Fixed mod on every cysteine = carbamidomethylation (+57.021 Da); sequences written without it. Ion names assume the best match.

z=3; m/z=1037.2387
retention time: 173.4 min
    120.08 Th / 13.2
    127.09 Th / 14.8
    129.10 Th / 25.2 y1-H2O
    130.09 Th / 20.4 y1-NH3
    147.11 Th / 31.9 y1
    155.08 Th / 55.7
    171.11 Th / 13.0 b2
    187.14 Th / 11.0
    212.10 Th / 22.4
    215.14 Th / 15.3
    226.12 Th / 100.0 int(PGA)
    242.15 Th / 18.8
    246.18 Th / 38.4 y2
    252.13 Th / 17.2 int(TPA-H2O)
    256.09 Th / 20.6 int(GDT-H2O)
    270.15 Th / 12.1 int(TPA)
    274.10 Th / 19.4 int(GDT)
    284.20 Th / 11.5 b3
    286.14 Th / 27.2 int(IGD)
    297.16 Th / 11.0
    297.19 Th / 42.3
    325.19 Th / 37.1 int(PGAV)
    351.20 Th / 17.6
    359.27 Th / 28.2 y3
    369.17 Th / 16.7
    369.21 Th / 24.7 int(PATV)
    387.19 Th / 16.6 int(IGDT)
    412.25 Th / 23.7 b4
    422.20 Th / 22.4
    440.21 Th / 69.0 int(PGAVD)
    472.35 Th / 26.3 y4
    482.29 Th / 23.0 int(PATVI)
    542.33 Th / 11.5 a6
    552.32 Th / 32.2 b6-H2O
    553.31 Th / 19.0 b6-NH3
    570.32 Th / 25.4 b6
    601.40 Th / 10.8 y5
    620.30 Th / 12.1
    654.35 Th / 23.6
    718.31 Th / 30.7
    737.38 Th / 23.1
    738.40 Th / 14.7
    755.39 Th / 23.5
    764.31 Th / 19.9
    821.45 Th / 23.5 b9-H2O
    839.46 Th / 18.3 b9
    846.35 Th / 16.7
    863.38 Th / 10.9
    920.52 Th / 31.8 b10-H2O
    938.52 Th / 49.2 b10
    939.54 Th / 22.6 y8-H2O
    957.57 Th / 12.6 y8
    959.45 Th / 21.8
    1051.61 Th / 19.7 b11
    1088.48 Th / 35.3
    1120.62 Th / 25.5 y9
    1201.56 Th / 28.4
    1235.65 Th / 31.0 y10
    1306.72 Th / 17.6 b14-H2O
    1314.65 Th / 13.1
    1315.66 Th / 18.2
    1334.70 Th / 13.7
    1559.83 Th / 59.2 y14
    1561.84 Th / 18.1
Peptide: LGIQGTPATVIGDTILPGAVDYDQLEIIVK
ID confidence: 99%
PTMs: none; Elemental formula: C141H233N33O45; Theoretical neutral mass: 3108.6958 Da; Precursor mass error: -0.5 ppm; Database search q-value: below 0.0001; Organism: Proteus mirabilis; Measured neutral mass: 3108.694 Da; Order not shown by the fragments: L1-G2, G5-T6, P7-T9, G12-L16, P17-V20, D23-L25

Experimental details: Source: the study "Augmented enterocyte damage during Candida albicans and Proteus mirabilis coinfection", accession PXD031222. Species in the dataset: Candida albicans and Proteus mirabilis HI4320. The sample: strain: HI4320; medium: KBM cell culture medium; treatment: none (unconditioned medium); time: 5 h. Digestion protease: trypsin. The data come from Q Exactive HF.